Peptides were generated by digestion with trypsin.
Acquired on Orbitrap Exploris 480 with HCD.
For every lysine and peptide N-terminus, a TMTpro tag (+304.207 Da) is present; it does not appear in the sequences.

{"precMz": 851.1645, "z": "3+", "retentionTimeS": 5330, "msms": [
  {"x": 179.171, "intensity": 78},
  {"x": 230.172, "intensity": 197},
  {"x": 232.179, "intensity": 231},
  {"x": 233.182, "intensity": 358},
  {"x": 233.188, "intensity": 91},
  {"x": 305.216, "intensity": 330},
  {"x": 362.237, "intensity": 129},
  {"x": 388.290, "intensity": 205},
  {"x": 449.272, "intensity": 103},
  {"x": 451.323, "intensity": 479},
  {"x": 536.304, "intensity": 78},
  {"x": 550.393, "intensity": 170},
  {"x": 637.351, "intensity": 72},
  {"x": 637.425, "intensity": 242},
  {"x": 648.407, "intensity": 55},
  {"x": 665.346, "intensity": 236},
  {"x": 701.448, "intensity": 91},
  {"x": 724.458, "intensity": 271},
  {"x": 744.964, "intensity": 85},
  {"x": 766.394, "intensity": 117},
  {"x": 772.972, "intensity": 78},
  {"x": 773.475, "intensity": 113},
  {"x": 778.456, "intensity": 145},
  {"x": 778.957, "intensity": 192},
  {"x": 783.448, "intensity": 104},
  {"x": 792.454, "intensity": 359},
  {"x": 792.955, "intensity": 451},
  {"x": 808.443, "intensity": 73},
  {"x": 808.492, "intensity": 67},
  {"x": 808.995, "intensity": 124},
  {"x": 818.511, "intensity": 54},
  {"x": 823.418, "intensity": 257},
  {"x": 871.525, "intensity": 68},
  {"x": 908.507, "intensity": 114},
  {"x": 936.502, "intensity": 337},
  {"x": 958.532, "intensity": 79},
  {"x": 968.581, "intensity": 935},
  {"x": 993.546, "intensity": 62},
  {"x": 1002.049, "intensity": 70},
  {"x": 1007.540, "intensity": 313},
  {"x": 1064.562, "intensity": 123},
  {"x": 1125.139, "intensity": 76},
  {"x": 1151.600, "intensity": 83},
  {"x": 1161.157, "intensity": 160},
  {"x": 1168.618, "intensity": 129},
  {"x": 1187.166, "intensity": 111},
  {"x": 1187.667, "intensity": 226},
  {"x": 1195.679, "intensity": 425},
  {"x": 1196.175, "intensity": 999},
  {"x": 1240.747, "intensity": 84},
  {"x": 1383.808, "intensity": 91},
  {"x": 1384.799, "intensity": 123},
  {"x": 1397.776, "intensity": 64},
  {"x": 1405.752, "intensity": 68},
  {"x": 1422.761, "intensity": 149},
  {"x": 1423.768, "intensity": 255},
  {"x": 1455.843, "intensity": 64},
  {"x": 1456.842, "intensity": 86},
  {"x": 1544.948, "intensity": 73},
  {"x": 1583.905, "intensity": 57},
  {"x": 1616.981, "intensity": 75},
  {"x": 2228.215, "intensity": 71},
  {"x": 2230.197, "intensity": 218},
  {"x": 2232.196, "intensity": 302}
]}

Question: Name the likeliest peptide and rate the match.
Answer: {"GSSETGLAGSKPFSSVK": "99%"}

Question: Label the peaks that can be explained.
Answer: 305.216: cleaved tag, 362.237: b1+, 449.272: b2+, 451.323: y1+, 536.304: b3+, 550.393: y2+, 637.351: a4+, 637.425: y3+, 648.407: int. AGSK, 665.346: b4+, 724.458: y4+, 766.394: b5+, 772.972: y9++, 773.475: y9++ isotope, 783.448: b11-H2O++, 792.454: b11++, 792.955: b11++ isotope, 808.492: y10++, 808.995: y10++ isotope, 823.418: b6+, 871.525: y5+, 908.507: a7+, 936.502: b7+, 968.581: y6+, 1007.540: b8+, 1064.562: b9+, 1151.600: b10+, 1544.948: y9+, 1583.905: b11+

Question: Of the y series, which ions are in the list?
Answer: y1, y2, y3, y4, y5, y6, y9 and y10.

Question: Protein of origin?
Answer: Pleckstrin homology domain containing, family A member 5 (Plekha5, E9Q6H8), residues 883 to 899.